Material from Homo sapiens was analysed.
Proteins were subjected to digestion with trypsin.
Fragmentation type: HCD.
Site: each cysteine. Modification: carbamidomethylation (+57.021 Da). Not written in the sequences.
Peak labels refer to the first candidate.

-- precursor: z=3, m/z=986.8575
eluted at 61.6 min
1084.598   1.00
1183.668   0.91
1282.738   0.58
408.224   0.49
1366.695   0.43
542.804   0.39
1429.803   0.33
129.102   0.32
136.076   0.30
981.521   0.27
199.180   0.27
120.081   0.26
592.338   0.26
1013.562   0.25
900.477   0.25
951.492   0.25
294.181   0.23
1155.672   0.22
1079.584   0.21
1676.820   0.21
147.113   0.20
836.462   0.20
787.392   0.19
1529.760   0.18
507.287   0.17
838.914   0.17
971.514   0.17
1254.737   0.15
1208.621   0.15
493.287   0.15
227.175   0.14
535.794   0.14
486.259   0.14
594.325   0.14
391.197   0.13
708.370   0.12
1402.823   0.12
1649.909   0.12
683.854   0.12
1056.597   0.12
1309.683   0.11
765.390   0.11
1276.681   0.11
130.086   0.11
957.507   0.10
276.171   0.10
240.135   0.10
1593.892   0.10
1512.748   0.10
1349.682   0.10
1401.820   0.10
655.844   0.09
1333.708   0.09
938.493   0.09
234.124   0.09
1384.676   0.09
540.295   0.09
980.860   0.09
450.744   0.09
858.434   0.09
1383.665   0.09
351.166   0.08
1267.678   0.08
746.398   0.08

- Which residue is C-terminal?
  Lysine, written K.

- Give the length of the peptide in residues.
  The peptide is 26 residues long.

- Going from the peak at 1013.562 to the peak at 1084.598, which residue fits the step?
  The difference is 71.036, which corresponds to alanine (A), residue mass 71.037.

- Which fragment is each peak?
  147.113 = y(1) +K | 294.181 = y(2) +F | 408.224 = y(3) +N | 507.287 = y(4) +V | 594.325 = y(5) +S | 708.370 = y(6) +N | 836.462 = y(7) +K | 951.492 = y(8) +D | 1079.584 = y(9) +K | 540.295 = y(9)^2 | 1208.621 = y(10) +E | 1309.683 = y(11) +T | 1366.695 = y(12) +G | 683.854 = y(12)^2 | 1529.760 = y(13) +Y | 765.390 = y(13)^2 | 1676.820 = y(14) +F | 838.914 = y(14)^2 | 227.175 = b(2) +II | 787.392 = b(7) | 900.477 = b(8) +L | 450.744 = b(8)^2 | 1013.562 = b(9) +L | 1084.598 = b(10) +A | 542.804 = b(10)^2 | 1183.668 = b(11) +V | 592.338 = b(11)^2 | 1282.738 = b(12) +V | 1429.803 = b(13) +F | 129.102 = y(1)-H2O | 130.086 = y(1)-NH3 | 276.171 = y(2)-H2O | 391.197 = y(3)-NH3 | 199.180 = a(2) | 1155.672 = a(11) | 1254.737 = a(12) | 980.860 = p-H2O^3 | 120.081 = F immonium | 136.076 = Y immonium

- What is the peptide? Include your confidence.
  IISSDRDLLAVVFYGTEKDKNSVNFK
Estimated confidence: almost certain